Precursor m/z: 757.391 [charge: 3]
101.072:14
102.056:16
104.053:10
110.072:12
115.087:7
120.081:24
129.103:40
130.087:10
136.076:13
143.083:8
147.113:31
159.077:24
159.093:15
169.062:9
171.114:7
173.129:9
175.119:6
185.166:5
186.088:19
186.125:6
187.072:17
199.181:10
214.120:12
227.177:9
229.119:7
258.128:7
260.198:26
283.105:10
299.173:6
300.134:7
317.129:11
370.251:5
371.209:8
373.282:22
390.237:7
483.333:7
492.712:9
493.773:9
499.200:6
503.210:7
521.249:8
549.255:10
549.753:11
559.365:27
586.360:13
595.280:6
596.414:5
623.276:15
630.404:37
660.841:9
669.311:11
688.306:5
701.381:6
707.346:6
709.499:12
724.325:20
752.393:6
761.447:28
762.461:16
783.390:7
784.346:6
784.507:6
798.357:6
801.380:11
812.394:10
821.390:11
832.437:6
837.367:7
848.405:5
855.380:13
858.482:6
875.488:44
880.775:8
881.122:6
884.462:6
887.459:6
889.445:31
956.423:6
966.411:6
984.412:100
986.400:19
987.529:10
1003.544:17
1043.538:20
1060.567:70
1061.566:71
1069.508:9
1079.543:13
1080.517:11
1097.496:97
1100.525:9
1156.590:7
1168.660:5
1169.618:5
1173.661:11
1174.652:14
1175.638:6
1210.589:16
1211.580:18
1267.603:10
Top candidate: DAEGLHTMELLGQNMAWILK
Estimated confidence: likely, 65%
Competing matches: DAEGLHTMELLGQNMAWLLK (unlikely, 25%)
These differ only by I and L, which have the same mass.
Ions assigned (top candidate): 101.072 -> immonium Q, 102.056 -> immonium E, 104.053 -> immonium M, 110.072 -> immonium H, 129.103 -> y1-H2O, 130.087 -> y1-NH3, 147.113 -> y1, 159.077 -> a2, 159.093 -> immonium W, 169.062 -> b2-H2O, 171.114 -> int(GL), 186.088 -> int(GQ), 187.072 -> b2, 199.181 -> int(LL-CO), 227.177 -> int(LL), 258.128 -> int(AW), 260.198 -> y2, 299.173 -> int(LGQ), 300.134 -> int(GQN), 317.129 -> int(NMA), 371.209 -> int(AWI), 373.282 -> y3, 492.712 -> b9^2, 499.200 -> int(HTME), 503.210 -> int(NMAW), 549.255 -> b10^2, 549.753 -> b10^2 isotope, 559.365 -> y4, 623.276 -> b6, 630.404 -> y5, 724.325 -> b7, 761.447 -> y6, 837.367 -> b8-H2O, 855.380 -> b8, 875.488 -> y7, 884.462 -> y15-NH3^2, 956.423 -> a9, 966.411 -> b9-H2O, 984.412 -> b9, 1003.544 -> y8, 1043.538 -> y9-NH3, 1060.567 -> y9, 1061.566 -> y9 isotope, 1069.508 -> a10, 1097.496 -> b10, 1173.661 -> y10, 1210.589 -> b11, 1267.603 -> b12
Probably co-isolated: KAAVILISDGEANVGMDPVTAAK/3 at m/z 757.41, with 390.237 -> y4, 483.333 -> b5, 586.360 -> y6, 596.414 -> b6, 709.499 -> b7, 889.445 -> y9, 1168.660 -> b12

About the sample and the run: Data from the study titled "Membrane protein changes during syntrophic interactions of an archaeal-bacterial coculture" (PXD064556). The study covers Nitratidesulfovibrio vulgaris str. Hildenborough and Methanococcus maripaludis S2. Peptides were produced with trypsin as the protease. Acquisition details: instrument Orbitrap Exploris 480, fragmentation HCD.